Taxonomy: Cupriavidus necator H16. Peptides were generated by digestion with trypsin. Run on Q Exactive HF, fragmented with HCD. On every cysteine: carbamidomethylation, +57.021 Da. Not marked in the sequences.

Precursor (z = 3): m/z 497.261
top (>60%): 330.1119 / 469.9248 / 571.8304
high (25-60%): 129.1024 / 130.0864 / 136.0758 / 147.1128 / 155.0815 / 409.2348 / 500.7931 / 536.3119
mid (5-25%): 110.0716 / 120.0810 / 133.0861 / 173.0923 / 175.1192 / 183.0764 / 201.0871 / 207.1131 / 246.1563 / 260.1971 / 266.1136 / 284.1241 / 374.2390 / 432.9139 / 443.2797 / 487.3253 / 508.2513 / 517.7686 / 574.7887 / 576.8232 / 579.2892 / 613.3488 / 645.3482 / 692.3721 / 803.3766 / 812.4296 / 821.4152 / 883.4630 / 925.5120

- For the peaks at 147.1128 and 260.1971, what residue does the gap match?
  The distance between the peaks is 113.0843, which fits the residue mass of leucine or isoleucine (L/I), 113.0841.

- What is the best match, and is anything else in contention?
  EAM[Oxidation]AADRELLNIK, 99%

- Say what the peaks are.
  y(1) 147.1128
y(2) 260.1971
y(3) 374.2390
y(4) 487.3253
y(7)++ 443.2797
y(8)++ 500.7931
y(9)++ 536.3119
y(10)++ 571.8304
y(11)++ 645.3482
b(2) 201.0871
y(1)-H2O 129.1024
y(1)-NH3 130.0864
y(11)-CH4SO++ 613.3488
b(2)-H2O 183.0764
b(3)-CH4SO 284.1241
b(3)-H2O 330.1119
a(2) 173.0923

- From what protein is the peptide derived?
  ATPase (H16_A2973, Q0K7H2), residues 48 to 60.